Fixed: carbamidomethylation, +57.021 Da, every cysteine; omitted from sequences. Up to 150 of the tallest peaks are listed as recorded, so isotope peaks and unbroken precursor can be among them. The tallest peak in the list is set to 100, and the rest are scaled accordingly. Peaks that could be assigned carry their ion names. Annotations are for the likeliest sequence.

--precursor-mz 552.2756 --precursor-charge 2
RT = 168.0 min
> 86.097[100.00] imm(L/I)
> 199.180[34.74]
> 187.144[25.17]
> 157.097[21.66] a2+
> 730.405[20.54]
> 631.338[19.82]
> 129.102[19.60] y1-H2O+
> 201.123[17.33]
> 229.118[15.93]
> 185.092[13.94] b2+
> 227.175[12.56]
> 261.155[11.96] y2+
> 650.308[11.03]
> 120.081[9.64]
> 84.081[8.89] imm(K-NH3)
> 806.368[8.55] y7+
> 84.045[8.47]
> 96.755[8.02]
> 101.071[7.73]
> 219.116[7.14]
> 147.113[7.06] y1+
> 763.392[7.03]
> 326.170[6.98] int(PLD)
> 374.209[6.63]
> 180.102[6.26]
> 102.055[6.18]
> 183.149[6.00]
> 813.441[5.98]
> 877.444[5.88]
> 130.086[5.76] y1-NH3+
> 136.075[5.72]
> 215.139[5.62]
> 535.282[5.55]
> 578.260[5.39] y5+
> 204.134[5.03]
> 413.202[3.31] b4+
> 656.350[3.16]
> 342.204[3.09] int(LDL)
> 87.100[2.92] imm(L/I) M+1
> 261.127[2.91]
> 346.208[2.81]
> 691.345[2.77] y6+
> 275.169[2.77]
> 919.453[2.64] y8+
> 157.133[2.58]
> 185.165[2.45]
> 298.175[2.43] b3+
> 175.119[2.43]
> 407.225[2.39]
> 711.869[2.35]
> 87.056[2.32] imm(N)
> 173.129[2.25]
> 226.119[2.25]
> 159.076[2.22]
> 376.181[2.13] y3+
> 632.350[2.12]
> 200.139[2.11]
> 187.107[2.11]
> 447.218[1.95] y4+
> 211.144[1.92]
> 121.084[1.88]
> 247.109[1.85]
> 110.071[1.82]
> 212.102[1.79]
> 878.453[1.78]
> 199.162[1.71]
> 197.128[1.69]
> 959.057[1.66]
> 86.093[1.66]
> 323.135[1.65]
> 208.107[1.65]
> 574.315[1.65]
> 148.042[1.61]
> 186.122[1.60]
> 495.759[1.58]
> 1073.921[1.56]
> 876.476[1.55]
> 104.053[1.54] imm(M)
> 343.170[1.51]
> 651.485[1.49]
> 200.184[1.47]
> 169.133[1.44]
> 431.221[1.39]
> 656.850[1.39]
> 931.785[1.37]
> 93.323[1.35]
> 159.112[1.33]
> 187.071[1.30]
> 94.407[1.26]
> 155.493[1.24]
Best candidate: SPLDLMADNK
Estimated confidence: 99%
Mods: none; Explained intensity: 40%; Protein match: Enoyl reductase (ER) domain-containing protein (TRIADDRAFT_63385, B3S6Q1); Location: 156-165; Order taken from the database: S1-P2

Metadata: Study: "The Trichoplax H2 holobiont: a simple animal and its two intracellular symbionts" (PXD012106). Organism of origin: Trichoplax sp. H2. Conditions of this sample: material: whole animals. Proteins were digested with trypsin. Spectra were acquired by HCD fragmentation; the instrument was Q Exactive.